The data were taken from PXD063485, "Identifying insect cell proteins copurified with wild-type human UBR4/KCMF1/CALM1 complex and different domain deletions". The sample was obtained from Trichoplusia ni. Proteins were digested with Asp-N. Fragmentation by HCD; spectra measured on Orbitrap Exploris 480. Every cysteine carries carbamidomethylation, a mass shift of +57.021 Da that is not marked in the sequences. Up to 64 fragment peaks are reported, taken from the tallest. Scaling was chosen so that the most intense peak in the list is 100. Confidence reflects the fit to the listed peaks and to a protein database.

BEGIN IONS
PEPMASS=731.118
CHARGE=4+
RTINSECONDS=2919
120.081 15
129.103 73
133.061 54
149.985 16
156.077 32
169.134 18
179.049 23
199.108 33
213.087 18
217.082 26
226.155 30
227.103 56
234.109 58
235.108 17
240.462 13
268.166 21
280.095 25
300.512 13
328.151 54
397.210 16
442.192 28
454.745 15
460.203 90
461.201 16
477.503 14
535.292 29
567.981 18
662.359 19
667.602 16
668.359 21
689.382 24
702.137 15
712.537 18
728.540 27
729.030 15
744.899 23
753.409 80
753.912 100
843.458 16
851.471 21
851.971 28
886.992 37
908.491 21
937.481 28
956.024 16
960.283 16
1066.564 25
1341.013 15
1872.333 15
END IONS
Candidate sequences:
- LSKHAELEAAKQAQPVAETEAASTPETN (fairly confident)
Elemental formula: C123H201N35O47; Bonds covered: 10 of 27; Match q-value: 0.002; Organism: Trichoplusia ni; Order not fixed by the main ion series: L1-E8, A9-A13, P15-V16, E18-T19, A21-T24, P25-E26
Fragment annotation:
ion	m/z
b14++ iso1	753.912
y4	460.203
b14++	753.409
y2	234.109
int TPE	328.151
y1	133.061
b17++	886.992
y4-H2O	442.192
b16++ iso1	851.971
y2-NH3	217.082
b20++	1066.564
b13++	689.382
b14-NH3++	744.899
b16++	851.471
b19+++	668.359
int PVA	268.166
b8	908.491
b16+++	567.981
int PVAE	397.210
b8++	454.745